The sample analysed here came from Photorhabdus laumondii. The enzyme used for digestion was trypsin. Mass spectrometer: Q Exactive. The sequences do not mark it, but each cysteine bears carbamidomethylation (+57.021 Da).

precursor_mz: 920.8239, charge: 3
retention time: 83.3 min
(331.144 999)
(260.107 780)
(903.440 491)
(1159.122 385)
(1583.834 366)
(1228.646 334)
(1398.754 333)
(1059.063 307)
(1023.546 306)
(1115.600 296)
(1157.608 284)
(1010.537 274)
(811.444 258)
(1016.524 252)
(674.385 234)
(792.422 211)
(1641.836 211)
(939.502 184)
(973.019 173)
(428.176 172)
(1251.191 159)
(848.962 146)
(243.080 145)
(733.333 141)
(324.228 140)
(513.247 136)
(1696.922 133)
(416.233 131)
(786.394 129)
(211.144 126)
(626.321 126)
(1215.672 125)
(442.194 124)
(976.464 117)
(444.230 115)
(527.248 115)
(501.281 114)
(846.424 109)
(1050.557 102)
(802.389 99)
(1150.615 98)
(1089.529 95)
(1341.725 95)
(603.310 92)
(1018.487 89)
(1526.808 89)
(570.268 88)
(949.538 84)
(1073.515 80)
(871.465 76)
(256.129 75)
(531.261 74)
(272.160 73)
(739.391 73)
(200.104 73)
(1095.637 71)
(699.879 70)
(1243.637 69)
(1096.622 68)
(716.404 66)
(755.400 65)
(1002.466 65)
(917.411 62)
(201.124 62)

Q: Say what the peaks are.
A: {"674.385": "y6", "811.444": "y7", "939.502": "y8", "1010.537": "y9", "1157.608": "y10", "1228.646": "y11", "1341.725": "y12", "1398.754": "y13", "699.879": "y13^2", "1526.808": "y14", "1583.834": "y15", "792.422": "y15^2", "1696.922": "y16", "848.962": "y16^2", "973.019": "y18^2", "1023.546": "y19^2", "1059.063": "y20^2", "1115.600": "y21^2", "1159.122": "y22^2", "1215.672": "y23^2", "1251.191": "y24^2", "260.107": "b2", "331.144": "b3", "444.230": "b4", "531.261": "b5", "755.400": "y14-17^2", "1050.557": "y20-17^2", "1150.615": "y22-17^2", "243.080": "b2-17", "513.247": "b5-18", "416.233": "a4", "200.104": "int. QA", "201.124": "int. IS", "272.160": "int. AIS"}

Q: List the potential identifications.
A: MQAISLATTFLGQGLAFAQHGSELLR
Posterior probability: 99%

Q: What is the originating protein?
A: Pullulanase-type alpha-1,6-glucosidase (pulA, A0A6L9JLI0), residues 865 to 890.